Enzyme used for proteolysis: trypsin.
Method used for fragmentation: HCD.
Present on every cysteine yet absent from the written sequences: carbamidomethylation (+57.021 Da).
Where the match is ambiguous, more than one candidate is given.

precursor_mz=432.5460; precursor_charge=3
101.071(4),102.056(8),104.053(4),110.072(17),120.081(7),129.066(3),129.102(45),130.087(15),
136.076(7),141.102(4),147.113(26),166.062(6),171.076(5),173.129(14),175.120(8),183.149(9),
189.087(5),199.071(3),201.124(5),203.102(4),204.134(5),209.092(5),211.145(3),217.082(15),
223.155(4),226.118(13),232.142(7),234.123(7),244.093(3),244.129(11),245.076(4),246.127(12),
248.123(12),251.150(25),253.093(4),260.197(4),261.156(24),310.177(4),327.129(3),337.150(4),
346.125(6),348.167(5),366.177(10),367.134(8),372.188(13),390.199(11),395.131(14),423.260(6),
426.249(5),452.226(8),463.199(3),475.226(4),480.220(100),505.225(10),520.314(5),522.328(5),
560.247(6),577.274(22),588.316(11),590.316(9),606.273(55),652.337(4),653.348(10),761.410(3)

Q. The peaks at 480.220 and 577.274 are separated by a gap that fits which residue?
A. It works out to 97.054, which fits proline (P) (residue mass 97.053).

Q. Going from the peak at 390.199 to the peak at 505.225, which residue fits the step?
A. With a residue mass of 115.027, aspartate (D) matches the gap of 115.026.

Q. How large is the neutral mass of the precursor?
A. 1294.616 Da, where the mass equals 3 times (m/z − 1.00728).

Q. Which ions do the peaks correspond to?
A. 147.11 = y1 | 261.16 = y2 | 390.20 = y3 | 505.23 = y4 | 606.27 = y5 | 251.15 = b2 | 366.18 = b3 | 480.22 = b4 | 577.27 = b5 | 129.10 = y1-H2O | 130.09 = y1-NH3 | 244.13 = y2-NH3 | 372.19 = y3-H2O | 348.17 = b3-H2O | 560.25 = b5-NH3 | 223.16 = a2 | 452.23 = a4 | 183.15 = internal PL-CO | 189.09 = internal TD-CO | 199.07 = internal TD-H2O | 211.15 = internal PL | 217.08 = internal TD | 244.09 = internal EN | 245.08 = internal DE | 253.09 = internal HD | 327.13 = internal DNP | 346.13 = internal TDE | 367.13 = internal HDN | 102.06 = E immonium | 110.07 = H immonium

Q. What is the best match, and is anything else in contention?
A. LHDNPLTDENK - confident